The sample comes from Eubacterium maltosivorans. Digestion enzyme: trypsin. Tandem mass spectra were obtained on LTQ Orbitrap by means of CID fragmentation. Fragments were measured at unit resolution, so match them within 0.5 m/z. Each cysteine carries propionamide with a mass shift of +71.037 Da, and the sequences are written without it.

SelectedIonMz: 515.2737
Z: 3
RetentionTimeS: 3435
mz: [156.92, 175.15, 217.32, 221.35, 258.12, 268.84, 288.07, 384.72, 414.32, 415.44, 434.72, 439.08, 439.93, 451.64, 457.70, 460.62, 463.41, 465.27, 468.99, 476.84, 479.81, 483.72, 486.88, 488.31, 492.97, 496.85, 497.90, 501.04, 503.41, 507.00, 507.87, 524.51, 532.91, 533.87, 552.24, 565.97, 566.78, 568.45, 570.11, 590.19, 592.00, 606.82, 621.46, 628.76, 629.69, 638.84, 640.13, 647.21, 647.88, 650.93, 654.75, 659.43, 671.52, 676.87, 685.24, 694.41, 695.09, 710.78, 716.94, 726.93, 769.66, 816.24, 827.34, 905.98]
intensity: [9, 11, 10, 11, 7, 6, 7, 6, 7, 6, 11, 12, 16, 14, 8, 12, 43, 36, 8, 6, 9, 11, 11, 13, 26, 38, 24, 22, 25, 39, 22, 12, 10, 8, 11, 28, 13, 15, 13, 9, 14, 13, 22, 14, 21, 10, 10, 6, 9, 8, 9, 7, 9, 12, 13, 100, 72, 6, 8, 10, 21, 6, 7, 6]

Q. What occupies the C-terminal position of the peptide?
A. R, arginine.

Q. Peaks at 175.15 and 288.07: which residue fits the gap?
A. The gap comes to 112.92. The residue that fits is leucine or isoleucine (L/I), residue mass 113.08.

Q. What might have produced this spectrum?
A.
1. GVEQPLPEKYDLR - 99%

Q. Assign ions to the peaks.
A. 175.15 = y_1 | 258.12 = a_3 | 288.07 = y_2 | 414.32 = b_4 | 460.62 = y_7^2 | 463.41 = y_11^3 | 565.97 = y_9^2 | 628.76 = b_11^2 | 694.41 = y_5

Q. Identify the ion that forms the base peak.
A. The identity of the m/z 694.41 peak is y_5: the last 5 residues (KYDLR), charge 1+.